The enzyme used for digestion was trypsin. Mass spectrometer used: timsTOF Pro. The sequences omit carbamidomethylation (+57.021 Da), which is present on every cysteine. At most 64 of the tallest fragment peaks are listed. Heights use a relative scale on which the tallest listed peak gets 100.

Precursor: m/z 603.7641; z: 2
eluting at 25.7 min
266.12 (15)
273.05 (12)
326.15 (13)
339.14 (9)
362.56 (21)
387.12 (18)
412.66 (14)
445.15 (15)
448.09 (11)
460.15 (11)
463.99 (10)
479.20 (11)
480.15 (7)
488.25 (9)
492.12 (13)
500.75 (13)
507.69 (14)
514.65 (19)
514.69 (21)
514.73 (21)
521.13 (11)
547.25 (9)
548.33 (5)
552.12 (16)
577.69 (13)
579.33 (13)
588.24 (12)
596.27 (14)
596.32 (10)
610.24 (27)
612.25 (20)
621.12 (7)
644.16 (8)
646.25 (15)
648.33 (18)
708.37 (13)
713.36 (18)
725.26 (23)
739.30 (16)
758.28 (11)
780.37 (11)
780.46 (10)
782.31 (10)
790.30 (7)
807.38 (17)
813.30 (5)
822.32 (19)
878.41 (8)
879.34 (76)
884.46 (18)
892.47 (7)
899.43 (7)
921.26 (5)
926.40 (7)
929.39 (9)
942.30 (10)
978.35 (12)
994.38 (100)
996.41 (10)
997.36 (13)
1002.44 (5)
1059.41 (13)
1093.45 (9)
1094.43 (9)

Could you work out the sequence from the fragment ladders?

For the precursor at m/z 603.7641 in charge state 2+, the neutral mass is 1205.514 Da.

y series (read from the C-terminus; start 19.018, water plus a proton):
y(n) 479.20: +460.18 = a stretch that the mass alone does not identify
y(n) 610.24: +131.04 = M
y(n) 725.26: +115.02 = D
y(n) 822.32: +97.06 = P
y(n) 879.34: +57.02 = G
y(n) 994.38: +115.04 = D
y(n) 1093.45: +99.07 = V
From the final y ion to the full peptide (MH+): 113.07 = L/I

So far the sequence reads LVDGPDM<460.18>, with masses in place of the unread parts. L stands for leucine or isoleucine, which have the same mass.

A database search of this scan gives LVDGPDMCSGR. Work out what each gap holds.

Gap 460.18 -> C[Carbamidomethyl]SGR (460.185)
The peptide's calculated mass is 1205.517 Da.

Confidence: 99%
Ions assigned:
| m/z | ion |
|---|---|
| 479.20 | y4 |
| 610.24 | y5 |
| 725.26 | y6 |
| 822.32 | y7 |
| 879.34 | y8 |
| 994.38 | y9 |
| 1093.45 | y10 |